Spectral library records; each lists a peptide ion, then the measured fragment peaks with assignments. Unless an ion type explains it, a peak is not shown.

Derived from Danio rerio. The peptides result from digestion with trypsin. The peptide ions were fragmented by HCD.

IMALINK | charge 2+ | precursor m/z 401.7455
86.0967 100 imm L/I
87.0556 16 imm N
129.1026 5 y_1-H2O
217.1376 17 a_2
245.1325 3 b_2
261.1564 13 y_2
316.1697 7 b_3
374.2402 6 y_3
487.3250 3 y_4
558.3621 11 y_5
689.4030 8 y_6
Confidence in the match: 0.98

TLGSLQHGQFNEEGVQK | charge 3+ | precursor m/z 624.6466
187.1447 100 a_2
215.1397 13 b_2
257.1617 7 y_2-H2O
258.1457 12 y_2-NH3
275.1721 10 y_2
431.2618 8 y_4
451.2085 4 internal-QHGQ
560.3043 4 y_5
636.8047 9 y_11^2
689.3455 5 y_6
691.8285 3 y_12-H2O^2
692.3240 4 y_12-NH3^2
757.3755 3 y_13^2
803.3904 4 y_7
820.3979 6 y_15-H2O^2
820.8933 8 y_15-NH3^2
829.4028 21 y_15^2
950.4594 5 y_8
1118.5184 2 y_10-NH3
1135.5427 14 y_10
1272.5999 8 y_11
1383.6355 7 y_12-NH3
Confidence in the match: 0.99

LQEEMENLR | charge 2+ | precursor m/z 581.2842
175.1194 58 y_1
225.1239 17 b_2-NH3
242.1504 20 b_2
402.2463 13 y_3
515.7360 21 y_8-H2O^2
531.2897 13 y_4
662.3309 23 y_5
791.3730 29 y_6
902.4041 8 y_7-H2O
920.4161 100 y_7
1031.4502 25 y_8-NH3
1048.4708 13 y_8
Confidence in the match: 0.99

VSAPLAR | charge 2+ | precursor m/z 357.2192
86.0967 25 imm L/I
112.0875 5 imm R-NH3
159.1134 19 a_2
169.0977 39 b_2-H2O
175.1196 40 y_1
187.1085 20 b_2
228.6509 35 y_4^2
240.1352 15 b_3-H2O
246.1568 7 y_2
264.1696 4 y_5^2
282.1820 4 internal-APL
359.2402 11 y_3
439.2668 11 y_4-NH3
456.2942 67 y_4
527.3314 44 y_5
614.3637 100 y_6
Confidence in the match: 0.99

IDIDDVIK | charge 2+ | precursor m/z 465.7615
129.1026 39 y_1-H2O
130.0866 26 y_1-NH3
147.1131 54 y_1
201.1239 54 a_2
229.1188 43 b_2
260.1975 52 y_2
330.1302 22 internal-DDV
344.1458 24 internal-DID
443.2141 23 internal-IDDV
459.1730 43 internal-DIDD
589.3207 25 y_5
702.4047 55 y_6
817.4321 100 y_7
Confidence in the match: 0.99